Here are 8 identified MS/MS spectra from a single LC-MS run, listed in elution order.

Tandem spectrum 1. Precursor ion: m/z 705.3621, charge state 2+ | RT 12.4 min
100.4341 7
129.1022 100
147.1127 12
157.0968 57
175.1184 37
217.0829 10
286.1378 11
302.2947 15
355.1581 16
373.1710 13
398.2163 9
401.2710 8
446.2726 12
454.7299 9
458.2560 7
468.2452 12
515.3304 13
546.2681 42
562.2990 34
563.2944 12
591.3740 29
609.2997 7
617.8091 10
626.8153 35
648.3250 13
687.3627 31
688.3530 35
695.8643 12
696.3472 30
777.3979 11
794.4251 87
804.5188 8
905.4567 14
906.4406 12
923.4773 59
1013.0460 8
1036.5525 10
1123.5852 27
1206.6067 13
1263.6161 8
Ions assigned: 129.1022 a2; 147.1127 y1; 157.0968 b2; 217.0829 internal-ES; 286.1378 b3; 355.1581 b4-H2O; 373.1710 b4; 446.2726 y4; 468.2452 b5-H2O; 562.2990 y10++; 617.8091 y11-H2O++; 626.8153 y11++; 648.3250 internal-PNHGNK; 695.8643 parent-H2O++; 696.3472 parent-NH3++; 777.3979 y7-NH3; 794.4251 y7; 905.4567 y8-H2O; 906.4406 y8-NH3; 923.4773 y8; 1036.5525 y9; 1123.5852 y10
First choice: GVESIEPNHGNKK picked at isotope +1, probability 99%

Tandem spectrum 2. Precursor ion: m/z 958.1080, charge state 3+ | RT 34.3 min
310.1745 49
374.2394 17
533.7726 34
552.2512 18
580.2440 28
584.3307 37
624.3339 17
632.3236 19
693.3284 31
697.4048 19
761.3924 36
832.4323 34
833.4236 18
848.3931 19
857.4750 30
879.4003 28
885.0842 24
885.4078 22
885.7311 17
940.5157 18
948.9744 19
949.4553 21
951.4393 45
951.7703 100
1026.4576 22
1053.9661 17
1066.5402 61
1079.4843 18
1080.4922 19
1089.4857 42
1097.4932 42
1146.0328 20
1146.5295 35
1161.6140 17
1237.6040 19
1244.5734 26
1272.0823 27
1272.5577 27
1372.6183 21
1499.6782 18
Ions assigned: 310.1745 y2; 533.7726 y9++; 552.2512 a6; 580.2440 b6; 624.3339 y5; 693.3284 b7; 761.3924 y6; 832.4323 y7; 879.4003 b9; 951.4393 parent-H2O+++; 951.7703 parent-NH3+++; 1026.4576 b10; 1053.9661 y18++; 1066.5402 y9; 1079.4843 b11-H2O; 1080.4922 b11-H2O isotope; 1089.4857 y19++; 1097.4932 b11; 1146.0328 y20++; 1146.5295 y20++ isotope; 1237.6040 y11; 1244.5734 b12; 1272.5577 b24-NH3++; 1372.6183 b13
First choice: EAQGGHLADFAFQC(cam)TGNPHAHSNIYK picked at isotope +2, probability 99%

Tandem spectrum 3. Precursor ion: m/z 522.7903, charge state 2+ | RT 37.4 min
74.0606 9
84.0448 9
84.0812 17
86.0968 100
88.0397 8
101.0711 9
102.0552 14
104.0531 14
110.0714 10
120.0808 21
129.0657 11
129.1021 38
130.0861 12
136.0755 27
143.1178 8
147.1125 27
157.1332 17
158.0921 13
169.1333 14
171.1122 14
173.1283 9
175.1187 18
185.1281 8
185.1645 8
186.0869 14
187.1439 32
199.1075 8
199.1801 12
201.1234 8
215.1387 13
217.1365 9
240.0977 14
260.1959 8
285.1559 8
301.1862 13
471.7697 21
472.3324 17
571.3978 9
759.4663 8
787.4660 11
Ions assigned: 74.0606 a1; 84.0448 imm. E-H2O; 84.0812 imm. K-NH3; 86.0968 imm. L/I; 102.0552 imm. E; 104.0531 imm. M; 129.1021 y1-H2O; 130.0861 y1-NH3; 147.1125 y1; 171.1122 a2; 199.1075 b2; 260.1959 y2; 471.7697 y8++
First choice: TPEM(ox)LPVLK picked at isotope +1, probability 85%

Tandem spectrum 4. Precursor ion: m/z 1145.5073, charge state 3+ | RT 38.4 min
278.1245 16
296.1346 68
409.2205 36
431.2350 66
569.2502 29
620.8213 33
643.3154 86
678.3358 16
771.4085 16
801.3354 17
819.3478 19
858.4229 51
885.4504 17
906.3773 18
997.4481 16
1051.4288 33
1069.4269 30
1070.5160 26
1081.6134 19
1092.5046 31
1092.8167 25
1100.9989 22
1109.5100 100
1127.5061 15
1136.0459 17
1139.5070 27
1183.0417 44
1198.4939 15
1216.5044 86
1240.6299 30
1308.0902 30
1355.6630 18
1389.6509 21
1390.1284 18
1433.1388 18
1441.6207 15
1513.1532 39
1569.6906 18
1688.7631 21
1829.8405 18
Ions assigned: 278.1245 b3-H2O; 296.1346 b3; 409.2205 b4; 431.2350 y4; 569.2502 b5; 620.8213 y12++; 643.3154 y6; 678.3358 y13++; 771.4085 y7; 801.3354 b7-H2O; 819.3478 b7; 885.4504 y8; 906.3773 b8; 1051.4288 b9-H2O; 1069.4269 b9; 1100.9989 y21-NH3++; 1109.5100 y21++; 1139.5070 parent-NH3+++; 1183.0417 y22++; 1198.4939 b10-H2O; 1216.5044 b10; 1240.6299 y12; 1308.0902 y24++; 1355.6630 y13; 1433.1388 y26++; 1441.6207 b12; 1513.1532 y27++; 1569.6906 y28++; 1829.8405 y18
First choice: ASHLC(cam)SYSYFPQYNGTSDDGINANKPDGQAR picked at isotope +1, probability 99%

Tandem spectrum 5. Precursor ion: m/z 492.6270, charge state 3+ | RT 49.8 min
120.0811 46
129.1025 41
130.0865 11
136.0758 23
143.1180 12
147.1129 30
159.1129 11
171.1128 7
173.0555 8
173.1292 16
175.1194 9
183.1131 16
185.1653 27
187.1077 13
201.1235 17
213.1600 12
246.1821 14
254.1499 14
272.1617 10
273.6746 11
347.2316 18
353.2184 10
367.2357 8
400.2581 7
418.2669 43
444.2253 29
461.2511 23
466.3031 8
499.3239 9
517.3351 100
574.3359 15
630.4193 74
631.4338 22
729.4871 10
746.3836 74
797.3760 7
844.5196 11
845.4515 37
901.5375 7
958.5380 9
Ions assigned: 120.0811 imm. F; 129.1025 y1-H2O; 130.0865 y1-NH3; 143.1180 internal-IG-CO; 147.1129 y1; 171.1128 internal-IG; 173.0555 internal-GD; 185.1653 internal-VI-CO; 201.1235 y4-NH3++; 213.1600 internal-VI; 246.1821 y2; 254.1499 internal-VAT-H2O; 272.1617 internal-VAT; 347.2316 y3; 400.2581 y4-H2O; 418.2669 y4; 444.2253 b4-NH3; 461.2511 b4; 499.3239 y5-H2O; 517.3351 y5; 574.3359 b5; 630.4193 y6; 729.4871 y7; 746.3836 b7; 844.5196 y8; 845.4515 b8; 901.5375 y9; 958.5380 b9
First choice: KFANIGDVIVATVK picked at isotope +1, probability 99%

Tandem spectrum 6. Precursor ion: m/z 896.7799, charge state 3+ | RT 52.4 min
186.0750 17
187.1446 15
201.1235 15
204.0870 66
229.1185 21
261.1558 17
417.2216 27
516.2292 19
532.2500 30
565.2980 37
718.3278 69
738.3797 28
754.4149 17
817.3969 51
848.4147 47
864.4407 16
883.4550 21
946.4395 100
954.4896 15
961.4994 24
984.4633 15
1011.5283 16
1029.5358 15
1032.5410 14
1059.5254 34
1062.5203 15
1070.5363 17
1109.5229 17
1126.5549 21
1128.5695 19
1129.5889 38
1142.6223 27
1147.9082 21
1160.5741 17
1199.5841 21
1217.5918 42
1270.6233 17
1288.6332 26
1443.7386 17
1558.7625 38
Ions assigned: 261.1558 y2; 565.2980 y10++; 848.4147 y7; 961.4994 y8; 1011.5283 b9-H2O; 1029.5358 b9; 1032.5410 y9; 1070.5363 y18-H2O++; 1129.5889 y10; 1142.6223 b10; 1443.7386 b12; 1558.7625 b13
First choice: LGFDPIRTELWDDPAITENKDNK picked at isotope +1, probability 90%

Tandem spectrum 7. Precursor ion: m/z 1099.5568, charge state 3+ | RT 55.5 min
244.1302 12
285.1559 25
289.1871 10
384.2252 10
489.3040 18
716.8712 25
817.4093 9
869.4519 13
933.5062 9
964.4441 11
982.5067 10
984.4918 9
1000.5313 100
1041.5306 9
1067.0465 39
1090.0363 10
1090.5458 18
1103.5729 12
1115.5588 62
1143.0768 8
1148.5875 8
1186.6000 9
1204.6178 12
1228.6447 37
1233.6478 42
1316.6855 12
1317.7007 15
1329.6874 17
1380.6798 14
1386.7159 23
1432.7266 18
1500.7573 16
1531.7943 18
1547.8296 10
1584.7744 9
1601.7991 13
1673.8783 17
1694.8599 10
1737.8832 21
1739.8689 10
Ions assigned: 244.1302 internal-DK; 285.1559 b3; 289.1871 y3; 384.2252 b4; 489.3040 y5; 716.8712 b13++; 1000.5313 y10; 1103.5729 b10; 1115.5588 y11; 1186.6000 b11-H2O; 1204.6178 b11; 1228.6447 y12; 1317.7007 b12; 1329.6874 y13; 1386.7159 y14; 1432.7266 b13; 1500.7573 y15; 1531.7943 b14; 1584.7744 y16-NH3; 1601.7991 y16; 1694.8599 b15
First choice: VGQVTDFDKLTLDVYTNGTLDPDEAVSLAAK picked at isotope +1, probability 99%

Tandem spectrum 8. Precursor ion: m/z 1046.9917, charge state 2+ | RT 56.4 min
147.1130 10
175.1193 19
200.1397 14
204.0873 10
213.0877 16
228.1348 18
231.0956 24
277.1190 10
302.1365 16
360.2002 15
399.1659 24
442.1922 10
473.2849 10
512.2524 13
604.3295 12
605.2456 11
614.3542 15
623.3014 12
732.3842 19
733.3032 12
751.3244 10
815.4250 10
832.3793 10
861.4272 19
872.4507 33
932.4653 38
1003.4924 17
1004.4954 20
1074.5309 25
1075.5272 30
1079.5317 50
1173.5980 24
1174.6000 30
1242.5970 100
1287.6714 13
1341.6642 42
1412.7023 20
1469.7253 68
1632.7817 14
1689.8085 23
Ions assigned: 175.1193 y1; 200.1397 internal-LN-CO; 213.0877 b2-H2O; 228.1348 internal-LN; 231.0956 b2; 302.1365 b3; 360.2002 y3; 442.1922 b5-H2O; 473.2849 y4; 604.3295 y5; 732.3842 y6; 751.3244 b8; 832.3793 b9-H2O; 861.4272 y7; 932.4653 y8; 1079.5317 y9; 1242.5970 y10; 1341.6642 y11; 1412.7023 y12; 1469.7253 y13; 1632.7817 y14; 1689.8085 y15
First choice: TEATGYGAVYFAEQMLNAR picked at isotope +1, probability 99%

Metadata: Enzymatic digestion was performed using trypsin.